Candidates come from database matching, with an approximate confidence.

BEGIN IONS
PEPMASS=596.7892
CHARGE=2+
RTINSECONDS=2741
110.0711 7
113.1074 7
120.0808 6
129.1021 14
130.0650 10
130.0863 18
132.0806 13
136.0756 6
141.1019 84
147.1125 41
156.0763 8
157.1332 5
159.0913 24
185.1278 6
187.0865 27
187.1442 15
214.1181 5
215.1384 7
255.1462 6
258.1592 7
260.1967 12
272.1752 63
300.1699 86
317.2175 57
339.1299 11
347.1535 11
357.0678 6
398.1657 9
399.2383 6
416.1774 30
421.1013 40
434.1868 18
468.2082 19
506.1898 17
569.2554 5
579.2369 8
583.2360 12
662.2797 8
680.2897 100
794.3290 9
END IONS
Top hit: LWVNPDC(+47.98)GLK
Conf.: 90%
PTMs: trioxidation on C7 | Molecular formula: C52H81N13O17S | Backbone bonds with an ion: 8 of 9
Explained peaks: 680.2897 is y6; 300.1699 is b2; 272.1752 is a2; 317.2175 is y3; 147.1125 is y1; 421.1013 is PDC(+47.98)G internal; 159.0913 is immonium W; 468.2082 is y4; 130.0863 is y1-NH3; 129.1021 is y1-H2O; 583.2360 is y5; 260.1967 is y2; 794.3290 is y7; 662.2797 is y6-H2O; 399.2383 is b3; 214.1181 is VN internal

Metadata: Digestion: trypsin. Acquisition details: instrument Q Exactive, fragmentation HCD.